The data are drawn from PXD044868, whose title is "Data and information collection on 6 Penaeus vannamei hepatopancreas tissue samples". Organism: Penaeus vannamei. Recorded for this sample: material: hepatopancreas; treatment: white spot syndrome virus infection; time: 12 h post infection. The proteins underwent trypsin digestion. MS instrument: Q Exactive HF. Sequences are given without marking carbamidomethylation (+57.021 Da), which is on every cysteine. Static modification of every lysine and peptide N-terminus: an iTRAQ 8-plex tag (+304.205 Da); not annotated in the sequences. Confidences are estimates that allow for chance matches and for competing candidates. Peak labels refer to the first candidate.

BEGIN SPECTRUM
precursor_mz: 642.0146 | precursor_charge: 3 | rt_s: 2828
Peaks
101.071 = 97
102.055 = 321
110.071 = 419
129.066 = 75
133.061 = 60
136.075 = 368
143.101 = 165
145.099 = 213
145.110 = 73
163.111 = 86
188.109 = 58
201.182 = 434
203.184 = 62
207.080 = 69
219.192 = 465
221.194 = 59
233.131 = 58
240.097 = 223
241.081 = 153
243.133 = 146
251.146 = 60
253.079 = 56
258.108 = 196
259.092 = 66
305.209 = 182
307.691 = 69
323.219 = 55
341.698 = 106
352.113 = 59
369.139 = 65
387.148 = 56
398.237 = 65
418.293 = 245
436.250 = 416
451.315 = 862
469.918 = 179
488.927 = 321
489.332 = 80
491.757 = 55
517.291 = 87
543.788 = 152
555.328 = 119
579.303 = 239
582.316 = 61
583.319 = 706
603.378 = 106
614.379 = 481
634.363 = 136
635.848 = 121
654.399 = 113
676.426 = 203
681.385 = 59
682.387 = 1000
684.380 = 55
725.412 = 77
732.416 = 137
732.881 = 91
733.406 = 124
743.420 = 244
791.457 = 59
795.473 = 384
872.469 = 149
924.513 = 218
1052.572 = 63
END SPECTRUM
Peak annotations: 451.315 -> y1 +K; 614.379 -> y2 +Y; 307.691 -> y2^2; 743.420 -> y3 +E; 872.469 -> y4 +E; 436.250 -> b1 +M; 583.319 -> b2 +F; 682.387 -> b3 +V; 795.473 -> b4 +L; 924.513 -> b5 +E; 1052.572 -> b6 +Q; 725.412 -> y3-H2O; 491.757 -> y5-H2O^2; 555.328 -> a2; 240.097 -> int(EQ-H2O); 241.081 -> int(EE-H2O); 243.133 -> int(LE); 258.108 -> int(EQ); 259.092 -> int(EE); 369.139 -> int(EQE-H2O); 387.148 -> int(EQE); 101.071 -> immonium Q; 102.055 -> immonium E; 136.075 -> immonium Y; 305.209 -> whole tag
Likeliest peptide: MFVLEQEEYK - 0.99
Calculated mass: 1923.0273 Da; Precursor error: -2.8 ppm; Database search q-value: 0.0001; Taxon: Penaeus vannamei; Neutral mass: 1923.022 Da; Specificity: one end was not made by the enzyme; Residues the ladder does not order: none